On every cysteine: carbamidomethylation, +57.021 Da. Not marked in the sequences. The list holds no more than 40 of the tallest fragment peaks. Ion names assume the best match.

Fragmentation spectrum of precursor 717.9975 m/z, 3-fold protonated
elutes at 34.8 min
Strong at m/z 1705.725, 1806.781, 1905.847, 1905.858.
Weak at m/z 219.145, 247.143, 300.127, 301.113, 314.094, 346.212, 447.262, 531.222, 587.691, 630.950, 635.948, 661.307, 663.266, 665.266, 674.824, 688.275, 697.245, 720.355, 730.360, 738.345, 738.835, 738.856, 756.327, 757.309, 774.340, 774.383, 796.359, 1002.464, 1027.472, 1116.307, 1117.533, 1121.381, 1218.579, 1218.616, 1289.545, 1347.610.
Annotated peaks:
- y5, 661.307
- y6 +L, 774.383
- y9 +DLD, 1117.533
- y10 +T, 1218.579
- y11 +E, 1347.610
- y13++ +GA, 738.345
- y15 +DD, 1705.725
- y16 +T, 1806.781
- y17 +V, 1905.847
- b2 +VF, 247.143
- b3 +V, 346.212
- b4 +T, 447.262
Best candidate: VFVTDDGAETDLDLGHYER (99%)
Mods: none
Precursor mass error: -2.3 ppm
Matched intensity: 57%
Backbone bonds with an ion: 9 of 18
Protein match: CTP synthase (pyrG, B8GW64)
Position in protein: 59-77
Species: Caulobacter vibrioides
Precursor neutral mass: 2150.971 Da
Order taken from the database: V1-F2, G7-A8, D11-D13, G15-R19

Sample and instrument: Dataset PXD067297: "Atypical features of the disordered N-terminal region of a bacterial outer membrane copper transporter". Sample from Caulobacter vibrioides NA1000. Recorded for this sample: strain: NA1000; medium: PYE. The proteins had been digested by trypsin. Instrument for these spectra: timsTOF Pro.